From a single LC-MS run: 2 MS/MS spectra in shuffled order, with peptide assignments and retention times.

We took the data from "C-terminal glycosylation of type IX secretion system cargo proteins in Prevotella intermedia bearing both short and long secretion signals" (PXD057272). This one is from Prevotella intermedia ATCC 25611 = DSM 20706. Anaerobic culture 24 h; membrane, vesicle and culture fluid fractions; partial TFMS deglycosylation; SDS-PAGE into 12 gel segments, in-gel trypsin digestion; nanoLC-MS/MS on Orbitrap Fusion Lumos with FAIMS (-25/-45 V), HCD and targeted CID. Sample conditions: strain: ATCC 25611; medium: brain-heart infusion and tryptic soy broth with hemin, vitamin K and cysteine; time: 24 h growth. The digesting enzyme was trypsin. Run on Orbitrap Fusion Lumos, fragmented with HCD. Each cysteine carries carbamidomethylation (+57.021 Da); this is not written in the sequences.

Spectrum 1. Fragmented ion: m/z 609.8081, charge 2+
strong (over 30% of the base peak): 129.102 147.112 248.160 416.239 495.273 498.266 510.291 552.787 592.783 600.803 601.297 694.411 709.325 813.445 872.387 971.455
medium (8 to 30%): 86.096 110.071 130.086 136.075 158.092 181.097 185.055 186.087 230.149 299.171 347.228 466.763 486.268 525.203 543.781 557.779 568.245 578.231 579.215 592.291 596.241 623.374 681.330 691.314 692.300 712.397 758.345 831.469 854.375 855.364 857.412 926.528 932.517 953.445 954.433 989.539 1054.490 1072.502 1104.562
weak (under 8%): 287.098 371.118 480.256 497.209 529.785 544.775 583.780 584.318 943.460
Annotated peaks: {"147.112": "y1", "248.160": "y2", "347.228": "y3", "510.291": "y4", "623.374": "y5", "694.411": "y6", "831.469": "y7", "416.239": "y7++", "932.517": "y8", "466.763": "y8++", "989.539": "y9", "495.273": "y9++", "1104.562": "y10", "552.787": "y10++", "287.098": "b3", "525.203": "b5", "596.241": "b6", "709.325": "b7", "872.387": "b8", "971.455": "b9", "1072.502": "b10", "129.102": "y1-H2O", "130.086": "y1-NH3", "230.149": "y2-H2O", "486.268": "y9-H2O++", "543.781": "y10-H2O++", "371.118": "b4-NH3", "578.231": "b6-H2O", "579.215": "b6-NH3", "691.314": "b7-H2O", "692.300": "b7-NH3", "854.375": "b8-H2O", "855.364": "b8-NH3", "953.445": "b9-H2O", "954.433": "b9-NH3", "1054.490": "b10-H2O", "497.209": "a5", "568.245": "a6", "681.330": "a7", "943.460": "a9", "600.803": "precursor-H2O++", "601.297": "precursor-NH3++", "86.096": "imm L/I", "110.071": "imm H", "136.075": "imm Y"}
Shortlist:
#1 NN(+0.98)GTHAIYVTK [high, 99%]
tR = 24.2 min

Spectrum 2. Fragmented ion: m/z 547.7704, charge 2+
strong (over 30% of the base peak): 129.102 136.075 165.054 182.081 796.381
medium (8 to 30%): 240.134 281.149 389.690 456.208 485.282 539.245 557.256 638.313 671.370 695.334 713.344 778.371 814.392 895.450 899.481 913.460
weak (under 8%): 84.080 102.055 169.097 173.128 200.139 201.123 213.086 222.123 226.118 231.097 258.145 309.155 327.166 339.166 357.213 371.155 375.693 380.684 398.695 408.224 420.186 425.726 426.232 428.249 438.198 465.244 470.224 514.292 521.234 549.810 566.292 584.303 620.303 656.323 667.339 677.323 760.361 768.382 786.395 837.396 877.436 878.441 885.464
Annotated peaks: {"182.081": "y1", "281.149": "y2", "837.396": "y8", "258.145": "b2", "426.232": "b4", "584.303": "b6", "713.344": "b7", "814.392": "b8", "913.460": "b9", "240.134": "b2-H2O", "408.224": "b4-H2O", "465.244": "b5-H2O", "566.292": "b6-H2O", "695.334": "b7-H2O", "796.381": "b8-H2O", "398.695": "b8-H2O++", "895.450": "b9-H2O", "102.055": "a1", "786.395": "a8", "885.464": "a9", "169.097": "int. PA", "173.128": "int. TV-CO", "201.123": "int. TV", "213.086": "int. TE-H2O", "226.118": "int. PAG", "231.097": "int. TE", "327.166": "int. PAGT", "456.208": "int. PAGTE", "557.256": "int. PAGTET", "84.080": "imm K-NH3", "136.075": "imm Y"}
Shortlist:
#1 EKPAGTETVY [high, 99%]
tR = 24.7 min